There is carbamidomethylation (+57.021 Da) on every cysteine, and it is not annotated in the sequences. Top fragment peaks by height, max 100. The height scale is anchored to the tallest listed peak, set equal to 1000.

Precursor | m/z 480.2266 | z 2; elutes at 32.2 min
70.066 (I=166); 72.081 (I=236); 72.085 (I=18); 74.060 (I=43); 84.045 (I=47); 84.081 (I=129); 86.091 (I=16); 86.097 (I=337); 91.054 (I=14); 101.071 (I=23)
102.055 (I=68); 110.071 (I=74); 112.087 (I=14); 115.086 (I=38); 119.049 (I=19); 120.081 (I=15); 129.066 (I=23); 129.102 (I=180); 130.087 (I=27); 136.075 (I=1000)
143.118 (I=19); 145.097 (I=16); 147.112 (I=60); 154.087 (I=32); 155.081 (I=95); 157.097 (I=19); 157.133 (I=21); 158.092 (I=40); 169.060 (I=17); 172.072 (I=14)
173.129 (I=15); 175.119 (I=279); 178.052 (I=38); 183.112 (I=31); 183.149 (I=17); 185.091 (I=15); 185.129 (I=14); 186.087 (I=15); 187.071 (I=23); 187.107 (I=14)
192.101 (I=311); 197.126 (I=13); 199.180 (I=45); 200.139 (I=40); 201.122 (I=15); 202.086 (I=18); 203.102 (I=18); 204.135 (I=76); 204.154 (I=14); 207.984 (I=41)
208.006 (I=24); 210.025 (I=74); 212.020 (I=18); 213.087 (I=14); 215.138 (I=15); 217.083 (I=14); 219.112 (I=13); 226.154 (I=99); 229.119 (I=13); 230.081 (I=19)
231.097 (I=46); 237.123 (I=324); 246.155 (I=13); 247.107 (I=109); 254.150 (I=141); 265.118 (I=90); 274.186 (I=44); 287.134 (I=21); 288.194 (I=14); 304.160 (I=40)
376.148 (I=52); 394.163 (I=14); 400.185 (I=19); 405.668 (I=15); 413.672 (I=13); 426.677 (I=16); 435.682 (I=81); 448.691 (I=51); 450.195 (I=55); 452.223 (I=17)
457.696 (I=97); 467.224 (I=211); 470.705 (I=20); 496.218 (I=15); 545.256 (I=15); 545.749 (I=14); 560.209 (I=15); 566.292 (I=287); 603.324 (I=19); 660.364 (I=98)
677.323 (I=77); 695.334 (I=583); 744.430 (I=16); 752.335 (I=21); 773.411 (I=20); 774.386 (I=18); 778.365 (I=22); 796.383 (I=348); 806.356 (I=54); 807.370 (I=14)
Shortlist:
1. YTEVYER | 0.99
Molecular formula: C43H62N10O15; Monoisotopic mass: 958.4396 Da; Precursor mass error: -1.0 ppm; Intensity explained: 56%; Backbone bonds with an ion: 6 of 6; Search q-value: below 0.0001; Protein match: Phosphoribosylaminoimidazole-succinocarboxamide synthase (purC, A0A9R0NU59); Position in protein: 265-271; Order not shown by the fragments: none
Fragment matches:
72.081,immonium V
74.060,immonium T
84.045,immonium E-H2O
102.055,immonium E
112.087,immonium R-NH3
136.075,immonium Y
158.092,y1-NH3+
175.119,y1+
201.122,internal-EV-CO
203.102,internal-TE-CO
213.087,internal-TE-H2O
229.119,internal-EV
231.097,internal-TE
237.123,a2+
247.107,b2-H2O+
265.118,b2+
287.134,y2-NH3+
304.160,y2+
376.148,b3-H2O+
394.163,b3+
450.195,y3-NH3+
467.224,y3+
566.292,y4+
677.323,y5-H2O+
695.334,y5+
778.365,y6-H2O+
796.383,y6+

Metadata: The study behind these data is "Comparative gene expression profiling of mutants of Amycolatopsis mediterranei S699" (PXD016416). Source organism: Amycolatopsis mediterranei S699. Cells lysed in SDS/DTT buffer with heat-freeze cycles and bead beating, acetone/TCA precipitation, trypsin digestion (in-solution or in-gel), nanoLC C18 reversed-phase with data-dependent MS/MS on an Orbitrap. Conditions of this sample: material: cells. The proteins had been digested by trypsin. The data come from Q Exactive.